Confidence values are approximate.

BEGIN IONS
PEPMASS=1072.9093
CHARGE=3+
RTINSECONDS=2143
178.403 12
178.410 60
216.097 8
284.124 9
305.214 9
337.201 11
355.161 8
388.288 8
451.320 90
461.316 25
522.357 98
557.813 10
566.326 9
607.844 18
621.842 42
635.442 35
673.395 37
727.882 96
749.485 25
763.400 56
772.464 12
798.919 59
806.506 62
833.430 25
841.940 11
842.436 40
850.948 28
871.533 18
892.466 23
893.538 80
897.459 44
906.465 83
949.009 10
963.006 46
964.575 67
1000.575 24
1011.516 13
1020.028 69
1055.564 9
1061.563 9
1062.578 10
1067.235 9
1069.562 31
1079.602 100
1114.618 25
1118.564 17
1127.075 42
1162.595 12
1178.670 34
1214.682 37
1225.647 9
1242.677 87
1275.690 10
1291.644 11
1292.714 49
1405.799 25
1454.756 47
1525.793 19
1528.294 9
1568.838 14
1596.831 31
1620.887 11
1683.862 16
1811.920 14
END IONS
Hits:
1. (tmtpro)-RPDVVENQPDAASQLNVDASGNLAK(tmtpro) (0.99)
Modified residues: a TMTpro tag on the N-terminus and a TMTpro tag on K25 | Molecular formula: C124[13C]14H228N36[15N]4O47 | Monoisotopic mass: 3215.7032 Da | Mass error: +0.9 ppm | Intensity explained: 90% | Cleavages seen: 22 of 24 | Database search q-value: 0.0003 | Protein match: Methionine adenosyltransferase 2 subunit beta (MAT2B, Q9NZL9) | Protein positions: 98-122 | Taxon: Homo sapiens | Precursor neutral mass: 3215.706 Da | Order taken from the database: P2-D3, P9-D10
Fragment assignments:
y8: 1079.602
y2: 522.357
b10 2+: 727.882
y1: 451.320
b8: 1242.677
b14 2+: 906.465
y6: 893.538
b16 2+: 1020.028
y7: 964.575
y5: 806.506
b12 2+: 798.919
b11 2+: 763.400
y10: 1292.714
b10: 1454.756
b15 2+: 963.006
b14-H2O 2+: 897.459
b8 2+: 621.842
b18 2+: 1127.075
b13 2+: 842.436
b3: 673.395
a8: 1214.682
y3: 635.442
y9: 1178.670
b12: 1596.831
b17 2+: 1069.562
b7: 1114.618
y4: 749.485
b1: 461.316
y11: 1405.799
b13-H2O 2+: 833.430
b6: 1000.575
b11: 1525.793
b5: 871.533
b18-NH3 2+: 1118.564
b13: 1683.862
a12: 1568.838
b14: 1811.920
b16-NH3 2+: 1011.516
b4: 772.464
b19 2+: 1162.595
b22 2+: 1291.644
b3 2+: 337.201
y13: 1620.887
y8-NH3: 1062.578
y10-NH3: 1275.690
b7 2+: 557.813
precursor-NH3 3+: 1067.235
tag ion: 305.214
int PDA: 284.124
b8-NH3: 1225.647
int PDAA: 355.161
int SQ: 216.097

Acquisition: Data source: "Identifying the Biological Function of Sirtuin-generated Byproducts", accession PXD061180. Taxon: Homo sapiens. The sample: strain: HCT116; material: cell lysate; extract: soluble fraction after 48-58 °C heat gradient; multiplexed treatments: water control, O-acetyl-ADP-ribose, ADP-ribose, nicotinamide, NAD, AMP (1 mM each). For digestion, trypsin was used. Spectra were recorded on Orbitrap Fusion Lumos using HCD fragmentation.